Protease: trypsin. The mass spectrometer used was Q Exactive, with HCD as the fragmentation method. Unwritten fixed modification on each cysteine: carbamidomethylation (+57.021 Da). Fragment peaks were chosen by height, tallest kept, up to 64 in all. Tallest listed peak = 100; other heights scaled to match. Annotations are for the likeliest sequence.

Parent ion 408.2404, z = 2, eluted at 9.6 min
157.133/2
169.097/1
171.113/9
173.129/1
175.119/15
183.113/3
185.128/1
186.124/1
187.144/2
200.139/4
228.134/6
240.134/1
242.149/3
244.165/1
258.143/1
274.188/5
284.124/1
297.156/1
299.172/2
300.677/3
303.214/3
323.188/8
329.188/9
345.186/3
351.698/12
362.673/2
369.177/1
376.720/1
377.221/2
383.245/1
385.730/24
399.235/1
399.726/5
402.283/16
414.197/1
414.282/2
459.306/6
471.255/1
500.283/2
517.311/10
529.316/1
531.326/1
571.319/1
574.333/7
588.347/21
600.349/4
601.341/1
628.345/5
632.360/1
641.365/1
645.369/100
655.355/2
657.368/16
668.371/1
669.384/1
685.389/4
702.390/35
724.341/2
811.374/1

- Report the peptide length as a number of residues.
  Peptide length = 7 residues.

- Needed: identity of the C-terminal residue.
  It is arginine (R).

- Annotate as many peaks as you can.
  y1 175.119, a2 200.139, b2 228.134, y2 303.214, y6^2 351.698, precursor-H2O^2 399.235, precursor-NH3^2 399.726, y3 402.283, b4 414.197, y4 531.326, y5-NH3 571.319, y5 588.347, b6 641.365, y6 702.390

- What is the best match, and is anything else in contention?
  INGEVKR [almost certain, 99%]

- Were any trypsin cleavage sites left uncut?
  The number of missed sites is 1: after K6.